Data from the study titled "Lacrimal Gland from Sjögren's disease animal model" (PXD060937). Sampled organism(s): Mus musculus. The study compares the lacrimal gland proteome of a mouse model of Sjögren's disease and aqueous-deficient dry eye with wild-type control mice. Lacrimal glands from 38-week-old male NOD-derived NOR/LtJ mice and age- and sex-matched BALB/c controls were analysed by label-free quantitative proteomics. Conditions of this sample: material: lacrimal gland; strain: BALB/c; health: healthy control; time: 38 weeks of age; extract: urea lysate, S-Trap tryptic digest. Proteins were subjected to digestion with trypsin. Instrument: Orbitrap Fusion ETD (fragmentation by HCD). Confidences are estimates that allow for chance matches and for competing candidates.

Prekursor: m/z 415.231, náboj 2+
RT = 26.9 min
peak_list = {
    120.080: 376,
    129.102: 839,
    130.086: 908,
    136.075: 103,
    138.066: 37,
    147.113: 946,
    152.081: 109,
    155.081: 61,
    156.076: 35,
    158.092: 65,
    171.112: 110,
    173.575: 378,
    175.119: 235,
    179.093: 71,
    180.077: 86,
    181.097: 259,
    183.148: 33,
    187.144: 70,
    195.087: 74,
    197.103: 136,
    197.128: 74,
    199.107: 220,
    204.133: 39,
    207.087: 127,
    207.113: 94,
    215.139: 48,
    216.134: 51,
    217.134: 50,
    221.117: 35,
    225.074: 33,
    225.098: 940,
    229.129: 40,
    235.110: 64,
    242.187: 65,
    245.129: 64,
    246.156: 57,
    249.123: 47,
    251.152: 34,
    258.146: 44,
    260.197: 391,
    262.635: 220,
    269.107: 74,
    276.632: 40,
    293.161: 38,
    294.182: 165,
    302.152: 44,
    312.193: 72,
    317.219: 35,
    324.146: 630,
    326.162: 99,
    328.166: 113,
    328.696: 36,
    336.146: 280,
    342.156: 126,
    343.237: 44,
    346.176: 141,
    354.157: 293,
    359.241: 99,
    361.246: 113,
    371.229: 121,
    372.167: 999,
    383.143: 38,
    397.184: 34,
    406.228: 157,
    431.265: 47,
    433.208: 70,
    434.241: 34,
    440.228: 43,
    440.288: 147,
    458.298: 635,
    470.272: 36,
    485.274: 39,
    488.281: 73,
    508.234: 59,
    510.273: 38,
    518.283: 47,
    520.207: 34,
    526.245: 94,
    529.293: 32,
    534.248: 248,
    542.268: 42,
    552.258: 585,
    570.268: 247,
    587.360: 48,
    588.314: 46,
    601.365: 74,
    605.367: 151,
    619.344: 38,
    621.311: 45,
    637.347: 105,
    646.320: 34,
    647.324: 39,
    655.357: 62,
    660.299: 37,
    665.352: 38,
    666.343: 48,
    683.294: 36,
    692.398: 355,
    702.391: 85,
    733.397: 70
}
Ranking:
1) HSFPTLK (secure, 99%)
Formula: C39H60N10O10
Backbone bonds with an ion: 6 of 6
Protein: Protein disulfide-isomerase (P4hb, P09103)
Protein positions: 440-446
Species: Mus musculus
Peptide ends: one end was not made by the enzyme
Order taken from the database: none
Ions assigned: 372.17 b3, 147.11 y1, 225.10 b2, 130.09 y1-NH3, 129.10 y1-H2O, 458.30 y4, 552.26 b5-H2O, 260.20 y2, 120.08 imm. F, 692.40 y6, 354.16 b3-H2O, 181.10 int. PT-H2O, 570.27 b5, 199.11 int. PT, 294.18 y5-H2O++, 406.23 p-H2O++, 605.37 y5, 440.29 y4-H2O, 346.18 int. FPT, 197.10 a2, 207.09 b2-H2O, 361.25 y3, 328.17 int. FPT-H2O, 171.11 int. PT-CO, 207.11 int. SF-CO, 197.13 int. TL-H2O, 312.19 int. PTL, 433.21 int. SFPT, 187.14 int. TL-CO, 242.19 y2-H2O, 235.11 int. SF, 245.13 int. FP, 217.13 int. FP-CO, 587.36 y5-H2O, 215.14 int. TL, 343.24 y3-H2O, 276.63 b5-H2O++